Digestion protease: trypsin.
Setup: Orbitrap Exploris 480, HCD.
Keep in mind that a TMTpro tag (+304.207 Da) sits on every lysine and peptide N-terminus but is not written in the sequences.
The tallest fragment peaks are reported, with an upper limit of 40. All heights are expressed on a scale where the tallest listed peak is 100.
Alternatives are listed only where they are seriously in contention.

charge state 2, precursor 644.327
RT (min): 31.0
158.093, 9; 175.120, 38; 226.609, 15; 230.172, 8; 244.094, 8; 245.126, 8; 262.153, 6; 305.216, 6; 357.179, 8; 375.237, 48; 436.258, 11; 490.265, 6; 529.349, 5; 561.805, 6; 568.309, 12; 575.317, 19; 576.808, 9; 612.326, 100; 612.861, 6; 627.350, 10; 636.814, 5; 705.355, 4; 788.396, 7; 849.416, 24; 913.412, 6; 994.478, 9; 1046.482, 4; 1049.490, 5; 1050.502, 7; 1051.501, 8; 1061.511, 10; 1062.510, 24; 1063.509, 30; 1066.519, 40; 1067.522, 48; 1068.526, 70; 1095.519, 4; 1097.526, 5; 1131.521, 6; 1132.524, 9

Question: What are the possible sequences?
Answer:
#1 MM[+15.9949]NTDLSR, 95%
#2 M[+15.9949]MNTDLSR, 5%
Localization is not certain.

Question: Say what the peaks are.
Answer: 175.12 [y1]; 262.15 [y2]; 375.24 [y3]; 490.27 [y4]; 705.36 [y6]; 436.26 [b1]; 913.41 [b5]; 158.09 [y1-NH3]; 245.13 [y2-NH3]; 788.40 [y7-CH4SO]; 849.42 [b5-CH4SO]; 1095.52 [b7-H2O]; 612.33 [precursor-CH4SO²⁺]; 305.22 [cleaved tag]

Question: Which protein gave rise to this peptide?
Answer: Large ribosomal subunit protein uL4 (Rpl4, Q9D8E6), residues 284 to 291.

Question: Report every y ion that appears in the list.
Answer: y1, y2, y3, y4 and y6.

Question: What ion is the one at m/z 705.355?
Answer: The identity of the m/z 705.355 peak is y6: the last 6 residues (NTDLSR), charge 1+.